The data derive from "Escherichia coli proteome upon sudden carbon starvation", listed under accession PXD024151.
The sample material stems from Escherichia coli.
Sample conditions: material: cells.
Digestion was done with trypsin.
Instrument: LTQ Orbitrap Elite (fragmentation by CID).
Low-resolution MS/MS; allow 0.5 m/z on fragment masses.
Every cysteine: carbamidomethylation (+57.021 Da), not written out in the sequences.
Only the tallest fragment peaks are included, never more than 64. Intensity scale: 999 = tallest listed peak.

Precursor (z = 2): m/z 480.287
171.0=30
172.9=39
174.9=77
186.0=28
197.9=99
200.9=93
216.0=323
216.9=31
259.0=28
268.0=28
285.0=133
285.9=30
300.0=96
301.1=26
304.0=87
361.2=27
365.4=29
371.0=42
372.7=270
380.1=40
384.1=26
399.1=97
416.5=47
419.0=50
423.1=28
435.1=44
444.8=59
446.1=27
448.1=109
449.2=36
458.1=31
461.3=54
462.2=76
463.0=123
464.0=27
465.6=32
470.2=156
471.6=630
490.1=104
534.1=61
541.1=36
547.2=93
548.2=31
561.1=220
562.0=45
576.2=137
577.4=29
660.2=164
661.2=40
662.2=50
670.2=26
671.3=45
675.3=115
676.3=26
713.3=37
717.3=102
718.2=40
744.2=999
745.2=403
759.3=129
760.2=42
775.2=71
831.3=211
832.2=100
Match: KNGLVSSVR (prob. 0.99)
Modifications: none
Chemical formula: C40H74N14O13
Calculated monoisotopic mass: 958.5560 Da
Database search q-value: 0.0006
Protein match: HTH-type transcriptional regulator IscR (iscR, P0AGL0)
Neutral mass: 958.559 Da
Ion assignments:
471.6	p-H2O^2+
831.3	y_8
660.2	y_6
448.1	y_4
717.3	y_7
832.2	y_8 isotope
300.0	b_3
547.2	y_5
174.9	y_1
718.2	y_7 isotope
661.2	y_6 isotope
449.2	y_4 isotope
548.2	y_5 isotope
361.2	y_3